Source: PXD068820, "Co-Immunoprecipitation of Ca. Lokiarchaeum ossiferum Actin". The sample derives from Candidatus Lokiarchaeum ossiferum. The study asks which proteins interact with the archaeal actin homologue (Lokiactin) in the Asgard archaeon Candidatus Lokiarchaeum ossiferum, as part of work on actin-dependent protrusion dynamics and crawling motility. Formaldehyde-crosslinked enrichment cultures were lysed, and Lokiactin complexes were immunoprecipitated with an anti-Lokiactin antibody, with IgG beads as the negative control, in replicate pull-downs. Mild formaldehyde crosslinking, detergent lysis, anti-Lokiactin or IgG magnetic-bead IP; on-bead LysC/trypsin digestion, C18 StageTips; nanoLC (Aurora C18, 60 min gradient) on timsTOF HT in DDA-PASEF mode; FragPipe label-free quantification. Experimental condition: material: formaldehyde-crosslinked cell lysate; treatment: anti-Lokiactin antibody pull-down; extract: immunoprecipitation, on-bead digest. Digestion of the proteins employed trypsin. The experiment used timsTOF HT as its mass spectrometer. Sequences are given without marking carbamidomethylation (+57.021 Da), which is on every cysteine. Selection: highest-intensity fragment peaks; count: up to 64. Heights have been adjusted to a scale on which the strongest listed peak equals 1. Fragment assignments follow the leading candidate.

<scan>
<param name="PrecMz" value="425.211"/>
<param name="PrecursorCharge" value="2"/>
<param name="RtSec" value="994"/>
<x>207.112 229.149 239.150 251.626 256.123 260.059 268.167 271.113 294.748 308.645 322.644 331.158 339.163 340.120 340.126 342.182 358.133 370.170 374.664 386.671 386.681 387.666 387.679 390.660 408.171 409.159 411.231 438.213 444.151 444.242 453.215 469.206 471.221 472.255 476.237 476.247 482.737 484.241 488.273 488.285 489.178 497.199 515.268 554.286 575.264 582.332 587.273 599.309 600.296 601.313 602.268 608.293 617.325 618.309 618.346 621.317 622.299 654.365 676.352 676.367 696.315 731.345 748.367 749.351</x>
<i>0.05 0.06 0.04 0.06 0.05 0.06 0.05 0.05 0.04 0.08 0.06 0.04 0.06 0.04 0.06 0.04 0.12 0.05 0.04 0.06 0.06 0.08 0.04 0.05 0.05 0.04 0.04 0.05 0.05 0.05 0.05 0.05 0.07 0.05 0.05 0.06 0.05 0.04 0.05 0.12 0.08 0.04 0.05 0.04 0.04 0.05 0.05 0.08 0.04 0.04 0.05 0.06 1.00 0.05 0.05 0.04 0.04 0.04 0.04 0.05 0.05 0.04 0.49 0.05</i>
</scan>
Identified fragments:
488.285 y4
617.325 y5 +E
748.367 y6 +M
599.309 y5-H2O
600.296 y5-NH3
731.345 y6-NH3
340.126 ENN-H2O internal
358.133 ENN internal
471.221 ENNL internal
489.178 MENN internal
Peptide call: TMENNLK
Probability correct: 85%
Modifications: none
Chemical formula: C34H60N10O13S
From protein: Dihydromethanophenazine:CoB--CoM heterodisulfide reductase subunit D (NEF87_004857, A0ABY6HYH4)
Species: Candidatus Lokiarchaeum
Precursor neutral mass: 848.407 Da
Residues whose order the peaks leave open: N4-K7